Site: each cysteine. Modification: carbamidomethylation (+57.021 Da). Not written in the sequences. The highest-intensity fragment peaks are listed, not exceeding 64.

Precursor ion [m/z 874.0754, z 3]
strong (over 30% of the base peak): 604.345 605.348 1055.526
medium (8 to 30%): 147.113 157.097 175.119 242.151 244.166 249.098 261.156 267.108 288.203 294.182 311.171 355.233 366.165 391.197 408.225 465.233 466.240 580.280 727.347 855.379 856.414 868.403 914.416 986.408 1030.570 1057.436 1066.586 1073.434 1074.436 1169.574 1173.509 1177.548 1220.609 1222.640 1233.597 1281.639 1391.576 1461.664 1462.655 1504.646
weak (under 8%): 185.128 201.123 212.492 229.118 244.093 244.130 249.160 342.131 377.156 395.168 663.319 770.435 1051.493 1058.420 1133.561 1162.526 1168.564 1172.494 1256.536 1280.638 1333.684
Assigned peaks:
- y(1), 147.113
- y(2), 261.156
- y(19)^2+, 1177.548
- b(2), 267.108
- b(3), 395.168
- y(2)-NH3, 244.130
- y(19)-H2O^2+, 1168.564
- b(2)-H2O, 249.098
- b(3)-H2O, 377.156
- p-NH3^3+, 868.403
Top candidate: EHQESLDKDNPRDFIDCFLNK
ID confidence: tentative
Measured neutral mass: 2619.204 Da

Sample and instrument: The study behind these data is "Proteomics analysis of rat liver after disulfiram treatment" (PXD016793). Source species: Rattus norvegicus. Sample conditions: strain: Sprague-Dawley; material: liver; treatment: none (standard diet alone); dose: 0 mg/kg body weight; medium: standard diet; time: 12 weeks. Digest: trypsin. The peptide ions were fragmented by HCD; the mass spectrometer was Q Exactive.